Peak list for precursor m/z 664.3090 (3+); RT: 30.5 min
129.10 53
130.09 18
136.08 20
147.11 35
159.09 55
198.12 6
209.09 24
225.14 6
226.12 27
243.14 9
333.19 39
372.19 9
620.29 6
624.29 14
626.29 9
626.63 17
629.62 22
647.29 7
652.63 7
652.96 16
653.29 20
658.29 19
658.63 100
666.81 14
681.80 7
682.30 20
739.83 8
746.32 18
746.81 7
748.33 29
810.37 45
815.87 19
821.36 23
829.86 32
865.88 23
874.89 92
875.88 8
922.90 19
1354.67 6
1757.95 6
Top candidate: NKEKEDRESSEYYWK (prob. 99%)
Theoretical neutral mass: 1989.9068 Da | Mass error: -0.8 ppm | Intensity explained: 79% | Cleavages seen: 10 of 14 | Protein match: Zinc finger B-box domain-containing protein 1 (ZBBX, A8MT70) | Protein's organism: Homo sapiens | Observed mass: 1989.905 Da | Residues whose order the peaks leave open: R7-E11
Peak labels:
y1-H2O: 129.10
y1-NH3: 130.09
imm Y: 136.08
y1: 147.11
imm W: 159.09
b2-H2O: 225.14
b2-NH3: 226.12
b2: 243.14
y2: 333.19
b3: 372.19
y9(2+): 624.29
y14(3+): 626.29
prec-H2O(3+): 658.29
prec-NH3(3+): 658.63
b11(2+): 666.81
y10(2+): 681.80
b12-NH3(2+): 739.83
y11(2+): 746.32
b12(2+): 748.33
y12(2+): 810.37
b13-NH3(2+): 821.36
b13(2+): 829.86
y13-H2O(2+): 865.88
y13(2+): 874.89
b14(2+): 922.90

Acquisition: The sample is from Homo sapiens. The peptides result from digestion with trypsin. Fragmentation by HCD.